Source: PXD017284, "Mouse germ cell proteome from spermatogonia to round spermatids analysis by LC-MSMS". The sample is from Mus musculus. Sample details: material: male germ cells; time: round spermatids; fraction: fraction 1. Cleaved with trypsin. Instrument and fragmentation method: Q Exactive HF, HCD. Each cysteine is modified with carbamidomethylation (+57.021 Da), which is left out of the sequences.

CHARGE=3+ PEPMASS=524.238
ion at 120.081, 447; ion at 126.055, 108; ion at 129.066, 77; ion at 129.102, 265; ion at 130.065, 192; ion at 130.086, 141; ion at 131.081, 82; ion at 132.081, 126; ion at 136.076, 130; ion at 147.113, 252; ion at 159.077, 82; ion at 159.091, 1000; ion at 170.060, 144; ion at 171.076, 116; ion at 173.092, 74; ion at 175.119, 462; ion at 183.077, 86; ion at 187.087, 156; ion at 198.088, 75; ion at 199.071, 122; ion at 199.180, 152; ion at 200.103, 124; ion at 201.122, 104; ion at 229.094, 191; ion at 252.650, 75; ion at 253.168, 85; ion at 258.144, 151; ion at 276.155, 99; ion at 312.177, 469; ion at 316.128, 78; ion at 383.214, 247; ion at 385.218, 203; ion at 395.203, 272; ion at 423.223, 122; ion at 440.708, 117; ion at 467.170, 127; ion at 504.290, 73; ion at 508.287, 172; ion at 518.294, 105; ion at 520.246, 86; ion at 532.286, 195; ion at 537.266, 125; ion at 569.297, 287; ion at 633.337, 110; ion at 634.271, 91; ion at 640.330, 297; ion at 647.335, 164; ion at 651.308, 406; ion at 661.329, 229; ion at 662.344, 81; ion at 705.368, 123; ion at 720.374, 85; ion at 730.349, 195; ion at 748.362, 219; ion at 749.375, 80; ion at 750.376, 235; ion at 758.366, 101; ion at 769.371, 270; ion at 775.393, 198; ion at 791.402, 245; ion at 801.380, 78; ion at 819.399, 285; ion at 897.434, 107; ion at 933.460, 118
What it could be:
1. ESWEAAQEAWAHR, probability 99%
Calculated monoisotopic mass: 1569.6961 Da
Share of listed intensity explained: 29%
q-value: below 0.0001
Species: Mus musculus
Precursor neutral mass: 1569.692 Da
Order taken from the database: E1-A6
Labelled peaks:
- imm W, 159.09
- y1, 175.12
- b2-H2O, 199.07
- y2, 312.18
- y3, 383.21
- y7-NH3^2, 440.71
- y4, 569.30
- y5, 640.33
- y6, 769.37
- y7, 897.43